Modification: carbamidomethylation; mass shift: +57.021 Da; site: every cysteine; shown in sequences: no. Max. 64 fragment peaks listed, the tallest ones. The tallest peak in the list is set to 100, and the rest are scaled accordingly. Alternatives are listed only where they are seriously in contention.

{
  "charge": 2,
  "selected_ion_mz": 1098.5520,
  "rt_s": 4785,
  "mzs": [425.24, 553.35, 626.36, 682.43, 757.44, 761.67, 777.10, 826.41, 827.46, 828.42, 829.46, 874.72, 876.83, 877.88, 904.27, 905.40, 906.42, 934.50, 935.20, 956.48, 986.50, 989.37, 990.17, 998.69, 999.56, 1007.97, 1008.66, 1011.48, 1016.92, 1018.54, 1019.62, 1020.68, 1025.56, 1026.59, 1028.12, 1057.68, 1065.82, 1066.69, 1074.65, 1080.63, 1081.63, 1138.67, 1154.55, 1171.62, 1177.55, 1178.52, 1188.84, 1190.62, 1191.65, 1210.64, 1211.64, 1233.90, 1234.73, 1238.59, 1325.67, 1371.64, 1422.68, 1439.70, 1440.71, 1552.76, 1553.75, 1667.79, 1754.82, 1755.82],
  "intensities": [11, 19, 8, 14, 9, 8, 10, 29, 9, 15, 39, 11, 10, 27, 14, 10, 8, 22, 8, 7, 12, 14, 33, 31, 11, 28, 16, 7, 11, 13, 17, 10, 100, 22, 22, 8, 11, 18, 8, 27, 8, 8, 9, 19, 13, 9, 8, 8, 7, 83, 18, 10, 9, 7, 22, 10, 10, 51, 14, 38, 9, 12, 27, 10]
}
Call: SIQISDINDNAPVFEKSRY (99%)
Calculated mass: 2195.0859 Da | Explained intensity: 55% | Cleavages seen: 12 of 18 | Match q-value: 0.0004 | Protein match: Protocadherin-12 (PCDH12, Q9NPG4) | Position in protein: 447-465 | Taxon: Homo sapiens | Neutral mass: 2195.089 Da
Interpreted peaks: y4 553.35; y5 682.43; y6 829.46; y8 1025.56; y10 1210.64; y11 1325.67; y12 1439.70; y13 1552.76; y13²⁺ 777.10; y14 1667.79; y15 1754.82; y16²⁺ 934.50; y17²⁺ 998.69; b7 757.44; b9 986.50; b11 1171.62; y12-NH3 1422.68; b6-H2O 626.36; b11-NH3 1154.55; y3 or b4-NH3 425.24; y8 M+1 1026.59; y10 M+1 1211.64; y12 M+1 1440.71; y13 M+1 1553.75; y15 M+1 1755.82

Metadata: This sample is of Homo sapiens origin. Experimental condition: method: Orbitrap Fusion Lumos, chymotrypsin digest, CID. The protein sample was treated with chymotrypsin for digestion. The peptide ions were fragmented by CID. Fragment m/z values are accurate only to about 0.5.